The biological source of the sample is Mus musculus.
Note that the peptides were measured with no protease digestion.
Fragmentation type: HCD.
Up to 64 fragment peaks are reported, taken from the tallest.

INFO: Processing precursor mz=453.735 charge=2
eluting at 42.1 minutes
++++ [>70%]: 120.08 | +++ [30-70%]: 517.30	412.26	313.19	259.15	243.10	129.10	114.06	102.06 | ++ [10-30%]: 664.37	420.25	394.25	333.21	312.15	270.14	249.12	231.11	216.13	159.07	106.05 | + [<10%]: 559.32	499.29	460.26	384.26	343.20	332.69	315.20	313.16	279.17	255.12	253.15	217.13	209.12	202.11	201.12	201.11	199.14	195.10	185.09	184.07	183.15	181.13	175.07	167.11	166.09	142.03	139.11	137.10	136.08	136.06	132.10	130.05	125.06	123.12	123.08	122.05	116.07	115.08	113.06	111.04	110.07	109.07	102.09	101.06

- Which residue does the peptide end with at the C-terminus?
  Serine (S)

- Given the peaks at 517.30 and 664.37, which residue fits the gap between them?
  The spacing of 147.07 matches phenylalanine (F), whose residue mass is 147.07.

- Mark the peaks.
  106.05: y1 +S | 333.21: y3 +KV | 420.25: y4 +S | 517.30: y5 +P | 259.15: y5²⁺ | 664.37: y6 +F | 332.69: y6²⁺ | 114.06: b1 +(+42.01)-A | 243.10: b2 +E | 315.20: y3-H2O | 499.29: y5-H2O | 313.19: internal PSK | 412.26: internal PSKV | 460.26: internal FPSK | 102.06: imm E | 120.08: imm F

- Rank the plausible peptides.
  (+42.01)-AEFPSKVS [99%]

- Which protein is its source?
  Plasmolipin (Pllp, Q9DCU2), residues 2 to 9.

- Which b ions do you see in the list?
  b1 and b2.

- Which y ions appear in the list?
  y1, y3, y4, y5 and y6.

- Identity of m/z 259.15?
  m/z 259.15 is y5²⁺: the last 5 residues (PSKVS), charge 2+.